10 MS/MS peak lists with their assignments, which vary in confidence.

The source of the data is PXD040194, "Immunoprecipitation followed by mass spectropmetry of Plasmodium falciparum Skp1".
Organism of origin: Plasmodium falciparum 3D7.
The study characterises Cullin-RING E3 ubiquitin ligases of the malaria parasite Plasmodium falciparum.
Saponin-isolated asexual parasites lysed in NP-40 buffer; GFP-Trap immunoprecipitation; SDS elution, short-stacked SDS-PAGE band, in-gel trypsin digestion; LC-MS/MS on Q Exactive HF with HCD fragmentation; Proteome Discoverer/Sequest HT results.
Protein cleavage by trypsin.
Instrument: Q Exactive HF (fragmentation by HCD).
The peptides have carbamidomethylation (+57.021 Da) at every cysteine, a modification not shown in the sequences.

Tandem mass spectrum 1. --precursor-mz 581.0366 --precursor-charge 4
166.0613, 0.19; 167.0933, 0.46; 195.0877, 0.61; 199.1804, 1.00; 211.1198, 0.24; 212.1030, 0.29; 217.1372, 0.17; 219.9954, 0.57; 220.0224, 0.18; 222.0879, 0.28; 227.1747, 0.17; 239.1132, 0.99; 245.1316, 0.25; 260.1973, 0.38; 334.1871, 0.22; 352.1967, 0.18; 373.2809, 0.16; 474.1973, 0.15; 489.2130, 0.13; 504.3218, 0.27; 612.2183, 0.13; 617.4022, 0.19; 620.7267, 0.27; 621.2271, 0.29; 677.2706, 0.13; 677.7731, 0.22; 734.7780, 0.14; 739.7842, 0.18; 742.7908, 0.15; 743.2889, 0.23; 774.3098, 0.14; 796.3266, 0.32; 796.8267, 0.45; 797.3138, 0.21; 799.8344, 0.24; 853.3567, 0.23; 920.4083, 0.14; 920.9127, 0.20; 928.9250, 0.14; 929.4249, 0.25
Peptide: IITHPNFNGNTLDNDIMLIK with a calcium ion in place of two protons (+37.947 Da); the site is not settled
Match confidence: low, 40%
Marked peaks:
199.1804,a2
227.1747,b2
260.1973,y2
334.1871,internal ITH-H2O
352.1967,internal ITH
373.2809,y3
504.3218,y4
617.4022,y5
920.4083,y16-NH3^2
920.9127,y16-NH3^2 isotope
928.9250,y16^2
929.4249,y16^2 isotope

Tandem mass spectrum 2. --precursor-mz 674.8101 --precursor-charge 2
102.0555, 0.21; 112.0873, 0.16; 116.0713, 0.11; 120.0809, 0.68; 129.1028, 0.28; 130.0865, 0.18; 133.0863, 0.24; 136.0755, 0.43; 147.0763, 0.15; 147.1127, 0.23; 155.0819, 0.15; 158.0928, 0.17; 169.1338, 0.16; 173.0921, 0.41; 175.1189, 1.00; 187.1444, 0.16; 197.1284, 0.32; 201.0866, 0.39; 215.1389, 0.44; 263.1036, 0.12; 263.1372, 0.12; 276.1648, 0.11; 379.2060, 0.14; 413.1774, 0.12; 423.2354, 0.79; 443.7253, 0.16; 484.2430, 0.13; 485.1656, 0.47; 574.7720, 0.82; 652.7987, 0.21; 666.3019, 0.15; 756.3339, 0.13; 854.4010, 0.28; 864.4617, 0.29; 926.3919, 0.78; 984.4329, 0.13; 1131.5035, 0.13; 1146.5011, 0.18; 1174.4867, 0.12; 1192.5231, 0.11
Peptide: AEFDIVNDFTR plus a sodium ion in place of a proton (+21.982 Da), site not determined
Match confidence: high, 90%
Marked peaks:
102.0555,imm E
112.0873,imm R-NH3
120.0809,imm F
158.0928,y1-NH3
173.0921,a2
175.1189,y1
201.0866,b2
263.1036,internal DF
276.1648,y2
423.2354,y3
485.1656,b4
574.7720,y9^2
666.3019,parent-NH3^2
864.4617,y7
926.3919,b8
984.4329,y8-NH3
1131.5035,y9-NH3
1146.5011,a10
1174.4867,b10

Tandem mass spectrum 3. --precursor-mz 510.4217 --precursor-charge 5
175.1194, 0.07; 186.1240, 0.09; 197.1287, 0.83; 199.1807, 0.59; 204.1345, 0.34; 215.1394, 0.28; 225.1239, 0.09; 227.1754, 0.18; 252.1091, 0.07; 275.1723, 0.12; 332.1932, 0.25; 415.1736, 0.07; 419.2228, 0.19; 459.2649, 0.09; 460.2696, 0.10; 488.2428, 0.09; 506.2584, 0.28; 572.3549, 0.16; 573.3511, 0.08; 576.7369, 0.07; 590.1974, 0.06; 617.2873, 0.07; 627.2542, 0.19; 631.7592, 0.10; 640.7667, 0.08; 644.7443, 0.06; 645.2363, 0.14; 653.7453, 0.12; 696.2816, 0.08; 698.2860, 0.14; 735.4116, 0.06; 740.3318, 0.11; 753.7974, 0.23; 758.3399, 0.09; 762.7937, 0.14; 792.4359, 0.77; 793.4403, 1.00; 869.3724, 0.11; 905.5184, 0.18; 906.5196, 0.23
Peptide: EIETYHNLLEGGQEDFESSGAGK with a calcium ion in place of two protons (+37.947 Da); the site is not settled
Match confidence: low, 40%
Marked peaks:
186.1240,y2-H2O
204.1345,y2
215.1394,a2
225.1239,b2-H2O
275.1723,y3
332.1932,y4
415.1736,internal YHN
419.2228,y5
488.2428,y6-H2O
506.2584,y6
617.2873,y7-H2O
644.7443,y13-H2O^2
645.2363,y13-NH3^2
653.7453,y13^2
869.3724,b7-H2O

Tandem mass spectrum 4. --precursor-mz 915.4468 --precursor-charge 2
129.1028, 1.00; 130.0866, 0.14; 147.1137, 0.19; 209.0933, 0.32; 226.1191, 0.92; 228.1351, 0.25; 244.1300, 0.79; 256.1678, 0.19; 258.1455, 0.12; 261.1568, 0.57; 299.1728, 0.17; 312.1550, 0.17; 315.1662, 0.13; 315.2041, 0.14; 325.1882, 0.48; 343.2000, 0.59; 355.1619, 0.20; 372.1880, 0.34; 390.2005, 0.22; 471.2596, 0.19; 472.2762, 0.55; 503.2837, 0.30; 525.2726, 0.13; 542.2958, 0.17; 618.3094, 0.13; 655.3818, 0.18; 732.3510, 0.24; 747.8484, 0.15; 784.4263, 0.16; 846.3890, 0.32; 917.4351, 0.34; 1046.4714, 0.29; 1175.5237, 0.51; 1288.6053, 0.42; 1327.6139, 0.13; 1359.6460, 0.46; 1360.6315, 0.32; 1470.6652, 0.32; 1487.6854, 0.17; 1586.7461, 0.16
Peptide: DKVQALEEANNDLENK
Match confidence: very high, 99%
Marked peaks:
129.1028,y1-H2O
130.0866,y1-NH3
147.1137,y1
226.1191,b2-H2O
228.1351,internal VQ
244.1300,b2
261.1568,y2
299.1728,internal VQA
315.2041,a3
325.1882,b3-H2O
343.2000,b3
372.1880,y3-H2O
390.2005,y3
471.2596,b4
503.2837,y4
525.2726,b5-NH3
542.2958,b5
618.3094,y5
655.3818,b6
732.3510,y6
784.4263,b7
846.3890,y7
917.4351,y8
1046.4714,y9
1175.5237,y10
1288.6053,y11
1327.6139,b12
1359.6460,y12
1470.6652,y13-NH3
1487.6854,y13
1586.7461,y14

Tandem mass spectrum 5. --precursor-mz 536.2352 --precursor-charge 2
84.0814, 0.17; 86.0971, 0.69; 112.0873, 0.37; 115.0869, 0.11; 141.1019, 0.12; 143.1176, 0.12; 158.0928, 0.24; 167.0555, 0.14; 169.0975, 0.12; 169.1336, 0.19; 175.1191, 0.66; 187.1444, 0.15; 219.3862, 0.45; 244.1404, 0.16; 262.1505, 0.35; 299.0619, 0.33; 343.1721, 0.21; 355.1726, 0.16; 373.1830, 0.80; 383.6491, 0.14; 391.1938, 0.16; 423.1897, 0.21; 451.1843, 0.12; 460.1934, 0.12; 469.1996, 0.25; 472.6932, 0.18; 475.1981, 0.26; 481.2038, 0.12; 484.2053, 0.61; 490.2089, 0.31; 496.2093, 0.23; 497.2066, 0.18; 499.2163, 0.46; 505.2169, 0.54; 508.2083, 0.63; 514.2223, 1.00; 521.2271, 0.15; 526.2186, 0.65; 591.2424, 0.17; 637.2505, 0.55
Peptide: TLLEGEESR + a calcium ion in place of two protons (+37.947 Da) (site open)
Match confidence: very low, 25%
Marked peaks:
86.0971,imm L/I
112.0873,imm R-NH3
158.0928,y1-NH3
175.1191,y1
187.1444,a2
244.1404,y2-H2O
262.1505,y2
373.1830,y3-H2O
391.1938,y3
451.1843,internal LLE[Cation:Ca]G

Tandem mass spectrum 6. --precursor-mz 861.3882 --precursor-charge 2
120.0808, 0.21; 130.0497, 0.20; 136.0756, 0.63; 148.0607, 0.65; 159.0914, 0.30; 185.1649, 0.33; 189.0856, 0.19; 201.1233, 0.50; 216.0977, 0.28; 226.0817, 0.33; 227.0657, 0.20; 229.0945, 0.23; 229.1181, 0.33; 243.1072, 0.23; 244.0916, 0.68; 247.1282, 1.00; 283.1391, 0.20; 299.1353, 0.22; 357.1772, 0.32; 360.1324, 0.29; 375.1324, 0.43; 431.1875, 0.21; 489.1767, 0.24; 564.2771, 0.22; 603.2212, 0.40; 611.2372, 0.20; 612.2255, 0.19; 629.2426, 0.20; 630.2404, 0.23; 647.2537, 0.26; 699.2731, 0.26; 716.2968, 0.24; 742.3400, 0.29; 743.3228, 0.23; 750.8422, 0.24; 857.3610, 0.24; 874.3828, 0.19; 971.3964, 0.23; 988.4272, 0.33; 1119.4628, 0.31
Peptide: TSQNSELNNMQDLVE
Match confidence: very high, 99%
Marked peaks:
130.0497,y1-H2O
148.0607,y1
189.0856,b2
216.0977,internal SQ
229.1181,y2-H2O
243.1072,internal QN
244.0916,internal QD
247.1282,y2
299.1353,b3-H2O
357.1772,internal ELN
360.1324,internal NNM
375.1324,internal MQD
431.1875,b4
489.1767,internal NMQD
629.2426,b6-H2O
630.2404,b6-NH3
647.2537,b6
742.3400,b7-H2O
743.3228,b7-NH3
857.3610,b8-NH3
874.3828,b8
971.3964,b9-NH3
988.4272,b9
1119.4628,b10

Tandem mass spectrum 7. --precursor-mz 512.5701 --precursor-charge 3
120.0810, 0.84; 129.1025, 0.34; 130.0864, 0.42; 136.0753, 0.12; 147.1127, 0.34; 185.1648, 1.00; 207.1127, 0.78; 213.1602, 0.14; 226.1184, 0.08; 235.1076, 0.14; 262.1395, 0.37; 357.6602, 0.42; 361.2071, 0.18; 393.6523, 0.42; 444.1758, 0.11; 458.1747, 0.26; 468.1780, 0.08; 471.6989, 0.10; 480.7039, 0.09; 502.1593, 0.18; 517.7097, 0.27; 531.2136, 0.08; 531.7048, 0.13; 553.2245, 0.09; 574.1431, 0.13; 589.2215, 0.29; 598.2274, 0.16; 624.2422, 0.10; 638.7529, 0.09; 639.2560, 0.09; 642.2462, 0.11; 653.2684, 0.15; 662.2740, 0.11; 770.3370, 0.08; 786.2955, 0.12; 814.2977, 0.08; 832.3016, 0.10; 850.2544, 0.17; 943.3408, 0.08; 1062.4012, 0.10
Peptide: LVSFEGDEFIVDK and a calcium ion in place of two protons (+37.947 Da), position not fixed by the fragments
Match confidence: high, 90%
Marked peaks:
120.0810,imm F
129.1025,y1-H2O
130.0864,y1-NH3
147.1127,y1
185.1648,a2
207.1127,internal SF-CO
213.1602,b2
235.1076,internal SF
262.1395,y2
361.2071,y3
471.6989,y8-H2O^2
480.7039,y8^2
653.2684,y11-H2O^2
662.2740,y11^2
786.2955,b7
1062.4012,b9

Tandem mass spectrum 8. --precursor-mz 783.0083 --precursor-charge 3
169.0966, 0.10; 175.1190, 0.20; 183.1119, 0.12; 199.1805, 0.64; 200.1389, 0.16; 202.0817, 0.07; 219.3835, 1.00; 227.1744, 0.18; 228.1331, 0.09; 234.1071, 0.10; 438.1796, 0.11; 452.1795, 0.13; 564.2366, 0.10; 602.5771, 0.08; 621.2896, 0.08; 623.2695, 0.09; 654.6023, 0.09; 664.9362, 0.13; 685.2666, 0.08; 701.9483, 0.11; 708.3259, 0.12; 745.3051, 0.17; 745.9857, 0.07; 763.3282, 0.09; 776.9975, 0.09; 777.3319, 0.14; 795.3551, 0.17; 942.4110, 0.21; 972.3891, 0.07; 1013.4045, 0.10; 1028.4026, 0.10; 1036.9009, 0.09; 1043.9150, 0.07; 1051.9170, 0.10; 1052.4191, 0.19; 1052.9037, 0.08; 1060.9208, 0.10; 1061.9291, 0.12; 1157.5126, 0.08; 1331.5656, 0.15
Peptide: LLEGEDAHLSSSQFSSGSQSSR, carrying a calcium ion in place of two protons (+37.947 Da) at an undetermined site
Match confidence: low, 40%
Marked peaks:
175.1190,y1
199.1805,a2
227.1744,b2
452.1795,b8^2
621.2896,y6
708.3259,y7
745.3051,y21^3
776.9975,parent-H2O^3
777.3319,parent-NH3^3
795.3551,y8
942.4110,y9
1051.9170,y20-H2O^2
1052.4191,y20-NH3^2
1060.9208,y20^2
1157.5126,y11
1331.5656,y13

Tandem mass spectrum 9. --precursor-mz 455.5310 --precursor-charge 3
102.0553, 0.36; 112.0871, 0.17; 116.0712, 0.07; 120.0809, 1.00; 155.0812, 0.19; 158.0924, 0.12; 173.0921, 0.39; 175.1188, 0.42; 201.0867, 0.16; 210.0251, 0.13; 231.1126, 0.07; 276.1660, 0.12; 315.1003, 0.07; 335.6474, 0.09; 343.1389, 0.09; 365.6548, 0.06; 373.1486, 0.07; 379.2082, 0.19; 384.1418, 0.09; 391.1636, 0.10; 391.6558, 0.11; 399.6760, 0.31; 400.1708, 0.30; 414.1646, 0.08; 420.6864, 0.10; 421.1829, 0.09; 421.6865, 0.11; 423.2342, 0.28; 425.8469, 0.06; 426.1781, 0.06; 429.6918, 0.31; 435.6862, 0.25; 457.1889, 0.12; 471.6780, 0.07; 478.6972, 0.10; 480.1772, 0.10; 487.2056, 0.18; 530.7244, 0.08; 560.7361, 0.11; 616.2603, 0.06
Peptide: AEFDIVNDFTR, carrying a calcium ion in place of two protons (+37.947 Da) at an undetermined site
Match confidence: low, 40%
Marked peaks:
102.0553,imm E
112.0871,imm R-NH3
120.0809,imm F
158.0924,y1-NH3
173.0921,a2
175.1188,y1
201.0867,b2
276.1660,y2
423.2342,y3
480.1772,internal IVND[Cation:Ca]

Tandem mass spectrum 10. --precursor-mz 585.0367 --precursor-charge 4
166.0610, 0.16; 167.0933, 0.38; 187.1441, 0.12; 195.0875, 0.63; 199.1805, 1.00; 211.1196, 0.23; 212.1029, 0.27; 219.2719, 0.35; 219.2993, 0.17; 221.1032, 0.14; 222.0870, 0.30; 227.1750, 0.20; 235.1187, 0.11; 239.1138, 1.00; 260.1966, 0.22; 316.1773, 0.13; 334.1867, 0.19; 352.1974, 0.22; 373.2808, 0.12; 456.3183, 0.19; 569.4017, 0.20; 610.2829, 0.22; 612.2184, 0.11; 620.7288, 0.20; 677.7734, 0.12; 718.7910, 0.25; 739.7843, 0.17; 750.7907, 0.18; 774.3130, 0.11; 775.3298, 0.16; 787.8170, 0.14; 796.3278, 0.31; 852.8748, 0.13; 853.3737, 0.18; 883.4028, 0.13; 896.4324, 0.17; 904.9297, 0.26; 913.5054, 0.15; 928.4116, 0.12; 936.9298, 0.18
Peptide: not identified